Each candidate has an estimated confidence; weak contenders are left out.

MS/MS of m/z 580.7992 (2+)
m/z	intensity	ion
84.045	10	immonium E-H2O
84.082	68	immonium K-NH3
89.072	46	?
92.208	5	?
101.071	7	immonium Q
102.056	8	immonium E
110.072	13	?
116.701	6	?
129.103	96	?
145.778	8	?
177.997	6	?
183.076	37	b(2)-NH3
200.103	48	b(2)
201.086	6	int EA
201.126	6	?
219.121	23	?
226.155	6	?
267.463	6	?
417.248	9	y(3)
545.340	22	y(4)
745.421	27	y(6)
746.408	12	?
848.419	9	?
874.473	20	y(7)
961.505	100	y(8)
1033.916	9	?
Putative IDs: {"AQSEAEKERI": 0.99}
Formula: C47H81N15O19; Calculated monoisotopic mass: 1159.5833 Da; Precursor mass error: +0.5 ppm; Matched intensity: 59%; Cleavages seen: 5 of 9; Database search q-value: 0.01; Taxon: Homo sapiens; Observed mass: 1159.584 Da

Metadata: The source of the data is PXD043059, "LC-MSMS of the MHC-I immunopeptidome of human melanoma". Sample organism: Homo sapiens. No protease step here; the peptides were measured undigested. The instrument was orbitrap.